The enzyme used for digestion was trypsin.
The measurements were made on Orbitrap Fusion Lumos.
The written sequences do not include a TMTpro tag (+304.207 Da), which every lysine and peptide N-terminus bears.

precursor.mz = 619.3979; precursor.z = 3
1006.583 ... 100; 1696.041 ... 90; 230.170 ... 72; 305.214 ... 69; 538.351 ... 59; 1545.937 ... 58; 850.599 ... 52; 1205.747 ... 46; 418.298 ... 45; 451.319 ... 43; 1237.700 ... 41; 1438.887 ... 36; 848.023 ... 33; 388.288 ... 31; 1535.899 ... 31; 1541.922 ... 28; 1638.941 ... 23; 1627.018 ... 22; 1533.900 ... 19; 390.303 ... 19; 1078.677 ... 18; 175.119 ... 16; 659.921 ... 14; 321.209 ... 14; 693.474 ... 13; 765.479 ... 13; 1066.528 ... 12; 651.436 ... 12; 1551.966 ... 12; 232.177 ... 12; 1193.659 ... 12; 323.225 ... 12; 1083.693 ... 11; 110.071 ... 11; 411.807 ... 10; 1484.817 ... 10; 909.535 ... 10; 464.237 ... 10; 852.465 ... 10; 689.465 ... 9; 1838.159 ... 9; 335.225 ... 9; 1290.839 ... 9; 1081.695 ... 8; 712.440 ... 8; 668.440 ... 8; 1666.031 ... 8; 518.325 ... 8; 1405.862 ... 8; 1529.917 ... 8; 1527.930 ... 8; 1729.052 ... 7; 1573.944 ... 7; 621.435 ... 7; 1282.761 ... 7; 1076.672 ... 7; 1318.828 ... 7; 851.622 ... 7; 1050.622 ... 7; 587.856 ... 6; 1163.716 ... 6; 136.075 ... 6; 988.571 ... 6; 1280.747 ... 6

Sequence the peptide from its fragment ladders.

The precursor, m/z 619.3979 with charge state 3+, has neutral mass 1855.172 Da.

The y series is read from the C-terminus and starts from water plus a proton (19.018):
y1 451.319: +432.301 = K(+304.21)
y2 538.351: +87.032 = S
y3 651.436: +113.085 = L/I
y4 765.479: +114.043 = N
y6 909.535: +144.056 = a gap that may be G + S (this step gives no order)
y7 1006.583: +97.048 = P
y8 1438.887: +432.304 = K(+304.21)
Between the last y ion and the whole peptide (MH+): 417.29 = L/I with the terminal +304.21

The b ladder begins at 1.007 (a proton) and is read from the N-terminus:
b1 418.298: +417.291 = L/I with the terminal +304.21
b2 850.599: +432.301 = K(+304.21)
b? 1205.747: +355.148 = unidentified residues
b? 1318.828: +113.081 = L/I
b? 1405.862: +87.034 = S
From: last b ion; to: whole peptide (MH+ - H2O); difference: 432.31 = K(+304.21)

These singly charged ions give only part of the sequence: LKP[gap 144.056]NLSK. Read L as L or I.

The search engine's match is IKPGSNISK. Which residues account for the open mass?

144.056 = GS (calculated 144.053)
The peptide's calculated mass is 1855.171 Da.

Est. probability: 0.99
Peak assignments:
y1 +K 451.319
y2 +S 538.351
y3 +I 651.436
y4 +N 765.479
y6 +GS 909.535
y7 +P 1006.583
y8 +K 1438.887
b1 +I 418.298
b2 +K 850.599
b6 1205.747
b7 +I 1318.828
b7++ 659.921
b8 +S 1405.862
y7-H2O 988.571
a1 390.303
a7 1290.839
tag ion 305.214